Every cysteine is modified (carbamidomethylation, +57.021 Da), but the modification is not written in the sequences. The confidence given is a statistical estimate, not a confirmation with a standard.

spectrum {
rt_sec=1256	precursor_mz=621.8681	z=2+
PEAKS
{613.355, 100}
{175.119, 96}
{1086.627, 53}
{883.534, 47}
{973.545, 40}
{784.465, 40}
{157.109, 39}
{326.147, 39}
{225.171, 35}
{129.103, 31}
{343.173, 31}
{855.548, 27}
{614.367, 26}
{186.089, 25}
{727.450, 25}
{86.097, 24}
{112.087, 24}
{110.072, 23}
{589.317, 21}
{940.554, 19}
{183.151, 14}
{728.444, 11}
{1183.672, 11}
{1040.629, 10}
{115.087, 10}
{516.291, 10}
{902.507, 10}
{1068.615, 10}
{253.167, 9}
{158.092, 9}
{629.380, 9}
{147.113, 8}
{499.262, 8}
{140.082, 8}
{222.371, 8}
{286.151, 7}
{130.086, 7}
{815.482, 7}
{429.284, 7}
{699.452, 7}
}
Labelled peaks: 175.12 = y1 | 516.29 = y5 | 629.38 = y6 | 728.44 = y7 | 815.48 = y8 | 902.51 = y9 | 973.55 = y10 | 1086.63 = y11 | 614.37 = b6 | 727.45 = b7 | 784.47 = b8 | 883.53 = b9 | 940.55 = b10 | 1068.62 = b11 | 157.11 = y1-H2O | 158.09 = y1-NH3 | 286.15 = y2-NH3 | 343.17 = y3-NH3 | 499.26 = y5-NH3 | 253.17 = b2-NH3 | 699.45 = a7 | 855.55 = a9 | 1040.63 = a11 | 613.36 = parent-NH3^2+ | 186.09 = int GQ | 86.10 = imm. L/I | 112.09 = imm. R-NH3
Interpretation: RLASSVLGVGQR
Chance of being right: 0.99
Close rivals: -
Modifications: none; Formula: C52H95N19O16; Monoisotopic mass: 1241.7204 Da; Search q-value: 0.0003; Protein's organism: Sordaria macrospora; Order not shown by the fragments: none

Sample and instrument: The sample derives from Sordaria macrospora. Experimental condition: genotype: wild type; medium: SWG medium. The proteins had been digested by trypsin. Setup: Q Exactive HF, HCD.